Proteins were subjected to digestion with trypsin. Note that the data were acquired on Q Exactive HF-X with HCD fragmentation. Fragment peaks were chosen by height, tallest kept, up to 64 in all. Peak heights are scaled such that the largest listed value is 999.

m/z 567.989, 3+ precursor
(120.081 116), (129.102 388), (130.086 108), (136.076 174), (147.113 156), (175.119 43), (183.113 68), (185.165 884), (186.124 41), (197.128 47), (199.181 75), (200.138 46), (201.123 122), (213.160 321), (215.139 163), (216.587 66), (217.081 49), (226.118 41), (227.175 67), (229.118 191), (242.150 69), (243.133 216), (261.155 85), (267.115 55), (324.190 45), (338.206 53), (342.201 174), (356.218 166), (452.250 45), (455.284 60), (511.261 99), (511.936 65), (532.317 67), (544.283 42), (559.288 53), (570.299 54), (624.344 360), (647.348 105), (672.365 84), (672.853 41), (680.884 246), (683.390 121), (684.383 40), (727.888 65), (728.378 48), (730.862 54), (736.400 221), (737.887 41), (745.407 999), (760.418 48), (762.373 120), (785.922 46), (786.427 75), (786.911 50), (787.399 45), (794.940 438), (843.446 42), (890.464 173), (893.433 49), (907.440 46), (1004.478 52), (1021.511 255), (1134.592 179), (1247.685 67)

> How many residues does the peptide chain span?
A total of 14 residues.

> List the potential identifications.
IVEILLMKDRETNK, 99%

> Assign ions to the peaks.
147.11	y1+
261.16	y2+
647.35	y5+
762.37	y6+
890.46	y7+
1021.51	y8+
511.26	y8++
1134.59	y9+
1247.69	y10+
624.34	y10++
680.88	y11++
745.41	y12++
794.94	y13++
213.16	b2+
342.20	b3+
455.28	b4+
129.10	y1-H2O+
130.09	y1-NH3+
1004.48	y8-NH3+
559.29	y9-NH3++
672.37	y11-NH3++
736.40	y12-H2O++
786.43	y13-NH3++
324.19	b3-H2O+
185.17	a2+
199.18	IL-CO internal
201.12	VE-CO internal
215.14	EI-CO internal
227.18	IL internal
229.12	VE internal
243.13	EI internal
338.21	EIL-H2O internal
356.22	EIL internal

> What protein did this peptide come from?
RNA binding motif protein, X-linked-like-1 (Rbmxl1, Q91VM5), residues 34 to 47; it is shared, with other genes numbering 1.